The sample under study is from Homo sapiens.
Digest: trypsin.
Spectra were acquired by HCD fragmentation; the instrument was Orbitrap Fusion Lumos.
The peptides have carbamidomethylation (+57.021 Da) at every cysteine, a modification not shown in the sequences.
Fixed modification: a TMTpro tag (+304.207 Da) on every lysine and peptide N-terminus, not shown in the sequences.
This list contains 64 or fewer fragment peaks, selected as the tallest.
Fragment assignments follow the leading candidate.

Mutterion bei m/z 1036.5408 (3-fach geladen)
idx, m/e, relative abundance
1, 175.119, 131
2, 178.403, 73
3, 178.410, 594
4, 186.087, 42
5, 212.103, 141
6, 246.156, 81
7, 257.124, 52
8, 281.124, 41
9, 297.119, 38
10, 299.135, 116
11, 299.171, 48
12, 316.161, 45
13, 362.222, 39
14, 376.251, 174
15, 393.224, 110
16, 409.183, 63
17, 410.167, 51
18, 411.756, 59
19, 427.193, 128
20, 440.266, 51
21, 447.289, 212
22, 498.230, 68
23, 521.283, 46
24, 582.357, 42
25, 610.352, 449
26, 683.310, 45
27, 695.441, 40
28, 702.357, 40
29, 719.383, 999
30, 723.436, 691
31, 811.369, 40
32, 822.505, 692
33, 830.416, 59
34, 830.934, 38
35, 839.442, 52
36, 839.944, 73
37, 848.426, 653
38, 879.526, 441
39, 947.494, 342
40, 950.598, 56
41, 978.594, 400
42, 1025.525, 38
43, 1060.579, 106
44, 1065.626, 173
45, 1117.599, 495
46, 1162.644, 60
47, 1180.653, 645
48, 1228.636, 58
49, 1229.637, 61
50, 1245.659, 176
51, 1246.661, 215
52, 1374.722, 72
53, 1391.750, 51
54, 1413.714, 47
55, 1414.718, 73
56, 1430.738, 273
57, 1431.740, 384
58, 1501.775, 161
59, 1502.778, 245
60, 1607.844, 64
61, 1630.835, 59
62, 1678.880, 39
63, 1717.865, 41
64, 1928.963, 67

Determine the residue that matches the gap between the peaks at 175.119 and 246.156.
Measured gap 71.037 versus residue mass 71.037: a match to alanine (A).

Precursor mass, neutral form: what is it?
The value is 3106.601 Da, the product of (m/z − 1.00728) and 3.

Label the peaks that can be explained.
175.119 y1 +R | 246.156 y2 +A | 393.224 y3 +F | 521.283 y4 +Q | 719.383 y6 +PT | 848.426 y7 +E | 947.494 y8 +V | 1060.579 y9 +L | 1117.599 y10 +G | 1245.659 y11 +Q | 1430.738 y13 +GQ | 1501.775 y14 +A | 376.251 b1 +A | 447.289 b2 +A | 610.352 b3 +Y | 723.436 b4 +L | 822.505 b5 +V | 879.526 b6 +G | 978.594 b7 +V | 1065.626 b8 +S | 1180.653 b9 +D | 1391.750 b11 +PN | 702.357 y6-NH3 | 830.416 y7-H2O | 1228.636 y11-NH3 | 1413.714 y13-NH3 | 1162.644 b9-H2O | 1374.722 b11-NH3 | 1717.865 b15-NH3 | 582.357 a3 | 695.441 a4 | 950.598 a7 | 186.087 internal GQ | 212.103 internal PN | 257.124 internal QQ | 281.124 internal PNS-H2O | 299.135 internal PNS | 299.171 internal QGL | 427.193 internal PNSQ | 498.230 internal PNSQA | 1229.637 y11-NH3 M+1 | 1246.661 y11 M+1 | 1414.718 y13-NH3 M+1 | 1431.740 y13 M+1 | 1502.778 y14 M+1

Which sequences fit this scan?
1. AAYLVGVSDPNSQAGQQGLVEPTQFAR: 99%

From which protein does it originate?
Talin-1 (TLN1, Q9Y490), residues 1443 to 1469.

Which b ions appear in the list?
b1, b2, b3, b4, b5, b6, b7, b8, b9 and b11.

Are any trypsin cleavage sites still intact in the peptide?
No site was missed.

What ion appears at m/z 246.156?
For m/z 246.156, the assignment is y2: the last 2 residues (AR), charge 1+.